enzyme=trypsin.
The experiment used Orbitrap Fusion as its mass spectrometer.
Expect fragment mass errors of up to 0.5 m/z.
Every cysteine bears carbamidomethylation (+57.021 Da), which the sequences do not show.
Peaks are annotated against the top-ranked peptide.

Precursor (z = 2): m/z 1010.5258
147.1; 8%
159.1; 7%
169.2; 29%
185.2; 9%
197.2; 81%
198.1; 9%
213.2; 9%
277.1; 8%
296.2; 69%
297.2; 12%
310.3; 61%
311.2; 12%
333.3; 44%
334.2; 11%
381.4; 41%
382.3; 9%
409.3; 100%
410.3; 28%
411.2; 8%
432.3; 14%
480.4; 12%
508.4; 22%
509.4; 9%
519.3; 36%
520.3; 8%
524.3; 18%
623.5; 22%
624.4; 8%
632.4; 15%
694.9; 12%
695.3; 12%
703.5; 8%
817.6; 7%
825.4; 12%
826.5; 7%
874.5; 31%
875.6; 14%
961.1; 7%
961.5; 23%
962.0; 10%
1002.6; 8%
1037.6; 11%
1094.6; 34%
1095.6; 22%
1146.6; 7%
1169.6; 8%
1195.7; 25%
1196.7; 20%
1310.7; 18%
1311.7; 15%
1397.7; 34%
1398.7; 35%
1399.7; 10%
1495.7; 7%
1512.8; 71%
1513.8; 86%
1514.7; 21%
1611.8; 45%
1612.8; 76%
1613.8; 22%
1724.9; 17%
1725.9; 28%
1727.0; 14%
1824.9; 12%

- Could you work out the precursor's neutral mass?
  A neutral mass of 2019.037 Da follows from (m/z − 1.00728) × 2.

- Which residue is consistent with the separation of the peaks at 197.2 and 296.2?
  With a residue mass of 99.1, valine (V) matches the gap of 99.0.

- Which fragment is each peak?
  y1 (147.1), imm W (159.1), a2 (169.2), b2 (197.2), b3 (296.2), y2 (333.3), a4 (381.4), b4 (409.3), b4 iso1 (410.3), y3 (432.3), a5 (480.4), b5 (508.4), b5 iso1 (509.4), y4 (519.3), y4 iso1 (520.3), b6 (623.5), b6 iso1 (624.4), y5 (632.4), y6 (703.5), y7 (817.6), b8 (825.4), b8 iso1 (826.5), y8 (874.5), y8 iso1 (875.6), y18^2+ (961.1), y9 (1037.6), y10 (1094.6), y10 iso1 (1095.6), b11 (1146.6), y11 (1195.7), y11 iso1 (1196.7), y12 (1310.7), y12 iso1 (1311.7), y13 (1397.7), y13 iso1 (1398.7), y14-NH3 (1495.7), y14 (1512.8), y15 (1611.8), y16 (1724.9)

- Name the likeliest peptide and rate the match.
  VPVIVDSDTGYGNALSVWK (confidence 99%)

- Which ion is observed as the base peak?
  The signal at m/z 409.3 corresponds to b4, namely the first 4 residues (VPVI), charge 1+.

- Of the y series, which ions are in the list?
  y1, y2, y3, y4, y5, y6, y7, y8, y9, y10, y11, y12, y13, y14, y15, y16 and y18.

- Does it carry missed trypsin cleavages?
  Missed cleavages: none.

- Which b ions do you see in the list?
  b2, b3, b4, b5, b6, b8 and b11.